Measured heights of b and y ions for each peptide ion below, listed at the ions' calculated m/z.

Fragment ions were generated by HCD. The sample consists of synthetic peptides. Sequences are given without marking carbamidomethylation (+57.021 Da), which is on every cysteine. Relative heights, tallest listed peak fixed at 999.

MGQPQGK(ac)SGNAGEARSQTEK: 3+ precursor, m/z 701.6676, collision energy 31
147.113 : 20 y1
189.069 : 40 b2
276.155 : 10 y2
317.128 : 140 b3
377.203 : 10 y3
410.220 : 20 y7++
592.294 : 10 y5
624.302 : 60 y12++
667.818 : 180 y13++
752.871 : 50 y14++
756.355 : 10 b15++
781.382 : 300 y15++
819.432 : 20 y7
845.411 : 70 y16++
893.938 : 999 y17++
986.478 : 30 y19++
1005.496 : 30 y9
1076.533 : 20 y10
1247.597 : 10 y12
1334.630 : 30 y13
1561.756 : 10 y15

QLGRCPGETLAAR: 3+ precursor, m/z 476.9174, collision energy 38
175.119 : 659 y1
215.642 : 20 y4++
242.150 : 20 b2
246.156 : 150 y2
308.155 : 20 b5++
317.193 : 709 y3
430.277 : 500 y4
455.272 : 70 b4
531.325 : 769 y5
594.301 : 999 y11++
650.843 : 290 y12++
660.367 : 210 y6
717.389 : 290 y7
814.442 : 320 y8
974.472 : 130 y9

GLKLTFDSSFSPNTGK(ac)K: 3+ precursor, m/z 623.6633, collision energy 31
147.113 : 70 y1
171.113 : 30 b2
299.208 : 40 b3
317.218 : 40 y2
343.695 : 500 y6++
374.240 : 100 y3
387.211 : 160 y7++
388.221 : 20 b7++
412.292 : 80 b4
460.745 : 20 y8++
475.287 : 170 y4
513.340 : 60 b5
589.330 : 190 y5
592.303 : 10 b11++
660.408 : 50 b6
686.383 : 999 y6
773.415 : 609 y7
775.435 : 100 b7
862.467 : 60 b8
920.484 : 190 y8
949.499 : 130 b9
1007.516 : 40 y9
1094.548 : 10 y10
1096.567 : 40 b10
1183.599 : 30 b11

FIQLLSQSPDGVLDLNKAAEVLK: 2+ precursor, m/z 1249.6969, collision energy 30
147.113 : 60 y1
260.197 : 90 y2
261.160 : 160 b2
359.265 : 100 y3
389.218 : 999 b3
488.308 : 90 y4
502.302 : 629 b4
559.345 : 120 y5
615.386 : 290 b5
630.382 : 130 y6
685.406 : 30 y13++
702.419 : 150 b6
758.477 : 110 y7
791.446 : 30 y15++
834.962 : 30 y16++
872.520 : 110 y8
917.509 : 160 b8
942.507 : 130 y18++
985.604 : 230 y9
999.049 : 60 y19++
1055.591 : 80 y20++
1100.631 : 120 y10
1119.621 : 30 y21++
1120.102 : 100 b21++
1213.715 : 140 y11
1369.805 : 260 y13
1484.832 : 30 y14
1581.885 : 460 y15
1668.917 : 190 y16
1796.975 : 20 y17
1884.007 : 130 y18

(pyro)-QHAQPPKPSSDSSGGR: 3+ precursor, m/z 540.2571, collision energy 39
175.119 : 40 y1
249.098 : 979 b2
289.162 : 30 y3
320.135 : 609 b3
376.194 : 50 y4
425.188 : 180 y9++
448.194 : 450 b4
463.226 : 340 y5
489.236 : 90 y10++
537.762 : 90 y11++
545.247 : 40 b5
578.253 : 70 y6
586.289 : 619 y12++
642.299 : 40 b6
665.285 : 190 y7
752.317 : 310 y8
849.370 : 999 y9
977.465 : 80 y10
1074.517 : 190 y11
1171.570 : 20 y12

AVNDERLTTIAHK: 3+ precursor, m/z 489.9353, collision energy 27
147.113 : 20 y1
171.113 : 100 b2
284.172 : 20 y2
355.209 : 20 y3
534.812 : 110 y9++
569.341 : 20 y5
592.325 : 80 y10++
592.817 : 30 b11++
649.347 : 999 y11++
670.388 : 10 y6
698.881 : 80 y12++

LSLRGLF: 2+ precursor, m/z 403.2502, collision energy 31
166.086 : 150 y1
201.123 : 60 b2
470.309 : 20 b4
492.293 : 70 y4
527.330 : 90 b5
605.377 : 360 y5
640.414 : 90 b6
692.409 : 999 y6

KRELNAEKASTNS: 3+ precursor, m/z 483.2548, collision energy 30
106.050 : 999 y1
220.093 : 347 y2
356.709 : 125 b6++
414.246 : 97 b3
421.230 : 389 b7++
485.277 : 153 b8++
520.796 : 458 b9++
527.330 : 194 b4
564.312 : 319 b10++
607.305 : 194 y6
614.836 : 777 b11++
641.373 : 236 b5
671.857 : 846 b12++
712.410 : 166 b6
841.453 : 347 b7

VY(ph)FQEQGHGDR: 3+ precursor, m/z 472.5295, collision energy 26
175.119 : 90 y1
242.617 : 100 y4++
271.128 : 60 y5++
335.157 : 60 y6++
343.105 : 490 b2
347.167 : 190 y3
399.678 : 100 y7++
463.707 : 190 y8++
484.226 : 110 y4
490.174 : 100 b3
535.211 : 40 b8++
537.242 : 999 y9++
541.248 : 300 y5
618.232 : 110 b4
621.235 : 10 b10++
658.756 : 959 y10++
669.306 : 150 y6
747.275 : 80 b5
798.349 : 190 y7
926.407 : 40 y8

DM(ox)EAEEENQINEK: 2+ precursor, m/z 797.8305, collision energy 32
147.113 : 120 y1
263.070 : 999 b2
276.155 : 130 y2
390.198 : 749 y3
392.112 : 779 b3
463.149 : 310 b4
503.282 : 320 y4
592.192 : 100 b5
631.341 : 150 y5
721.234 : 50 b6
745.384 : 290 y6
850.277 : 40 b7
874.427 : 310 y7
1003.469 : 500 y8
1092.379 : 40 b9
1132.512 : 579 y9
1203.549 : 519 y10
1332.591 : 340 y11

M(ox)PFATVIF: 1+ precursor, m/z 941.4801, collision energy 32
166.086 : 92 y1
245.095 : 896 b2
279.170 : 161 y2
392.164 : 999 b3
463.201 : 758 b4
564.249 : 586 b5
663.317 : 253 b6
776.401 : 161 b7

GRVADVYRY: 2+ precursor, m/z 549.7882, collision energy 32
182.081 : 110 y1
214.130 : 140 b2
313.198 : 20 b3
338.182 : 50 y2
384.235 : 30 b4
459.251 : 280 b8++
499.262 : 999 b5
501.246 : 80 y3
521.277 : 30 y8++
598.331 : 350 b6
600.314 : 689 y4
715.341 : 230 y5
761.394 : 230 b7
786.378 : 370 y6
885.446 : 320 y7

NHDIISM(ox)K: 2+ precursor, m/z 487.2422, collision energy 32
147.113 : 310 y1
252.109 : 999 b2
294.148 : 190 y2
367.136 : 460 b3
381.180 : 410 y3
430.221 : 340 y7++
480.220 : 529 b4
494.264 : 220 y4
593.304 : 230 b5
607.348 : 170 y5
680.336 : 100 b6
722.375 : 480 y6

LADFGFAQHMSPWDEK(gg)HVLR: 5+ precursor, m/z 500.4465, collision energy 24
175.119 : 50 y1
185.128 : 260 b2
262.669 : 30 y4++
288.203 : 70 y2
300.155 : 110 b3
383.738 : 60 y5++
387.271 : 40 y3
431.895 : 130 y9+++
447.224 : 30 b4
448.259 : 100 y6++
494.238 : 50 b9++
504.245 : 90 b5
505.773 : 430 y7++
524.330 : 100 y4
550.272 : 140 y12+++
598.812 : 90 y8++
603.274 : 40 b11++
616.637 : 450 y14+++
647.339 : 200 y9++
651.314 : 30 b6
665.660 : 390 y15+++
684.667 : 999 y16+++
690.855 : 110 y10++
733.690 : 340 y17+++
756.375 : 130 y11++
772.032 : 110 y18+++
824.904 : 100 y12++